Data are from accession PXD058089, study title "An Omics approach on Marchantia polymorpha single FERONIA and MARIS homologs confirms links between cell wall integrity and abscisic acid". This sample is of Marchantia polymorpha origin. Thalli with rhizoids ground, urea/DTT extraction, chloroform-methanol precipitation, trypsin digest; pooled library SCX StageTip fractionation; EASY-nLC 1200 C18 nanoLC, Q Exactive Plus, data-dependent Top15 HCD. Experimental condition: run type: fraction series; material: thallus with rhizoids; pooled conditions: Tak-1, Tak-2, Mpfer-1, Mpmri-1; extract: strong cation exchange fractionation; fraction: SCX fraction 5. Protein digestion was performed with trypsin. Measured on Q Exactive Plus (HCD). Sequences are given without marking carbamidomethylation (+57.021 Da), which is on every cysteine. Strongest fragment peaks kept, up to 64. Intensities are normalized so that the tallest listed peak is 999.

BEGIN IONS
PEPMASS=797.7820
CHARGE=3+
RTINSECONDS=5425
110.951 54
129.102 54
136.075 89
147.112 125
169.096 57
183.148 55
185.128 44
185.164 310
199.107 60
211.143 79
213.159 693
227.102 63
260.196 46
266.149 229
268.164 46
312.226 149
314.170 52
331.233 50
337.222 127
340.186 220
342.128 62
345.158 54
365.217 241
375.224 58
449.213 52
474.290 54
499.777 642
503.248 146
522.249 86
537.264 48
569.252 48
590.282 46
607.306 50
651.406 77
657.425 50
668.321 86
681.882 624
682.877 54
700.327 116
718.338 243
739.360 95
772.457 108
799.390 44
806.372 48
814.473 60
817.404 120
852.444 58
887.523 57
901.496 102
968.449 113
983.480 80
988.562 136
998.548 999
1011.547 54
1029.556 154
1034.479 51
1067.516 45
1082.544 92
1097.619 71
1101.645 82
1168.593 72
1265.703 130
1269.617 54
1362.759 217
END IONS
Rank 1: VIVPLEYSQPPAVPEDLNVAIK (confidence 90%)
Intensity explained: 77% | Bonds covered: 14 of 21 | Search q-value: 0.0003 | Neutral mass: 2390.324 Da
Fragment annotation: 129.102 y1-H2O, 136.075 imm. Y, 147.112 y1, 169.096 internal-PA, 183.148 internal-PL-CO, 185.128 internal-AI, 185.164 a2, 199.107 internal-PE-CO, 211.143 internal-PL, 213.159 b2, 227.102 internal-PE, 260.196 y2, 266.149 internal-PPA, 268.164 internal-PAV, 312.226 b3, 331.233 y3, 340.186 internal-PLE, 342.128 internal-PED, 365.217 internal-PPAV, 499.777 y9^2, 503.248 internal-PLEY, 569.252 internal-PEDLN, 590.282 internal-PLEYS, 651.406 b6, 657.425 y6, 668.321 internal-PEDLNV, 681.882 y13^2, 718.338 internal-PLEYSQ, 772.457 y7, 814.473 b7, 901.496 b8, 998.548 y9, 1011.547 b9-H2O, 1029.556 b9, 1097.619 y10, 1265.703 y12, 1362.759 y13
Likely co-fragmented peptide: CALQNAASVAGM(ox)VLTTQAIVVEK, 3+, precursor 797.42. Ions: 345.158 b3, 375.224 y3, 474.290 y4, 988.562 y9, 1101.645 y10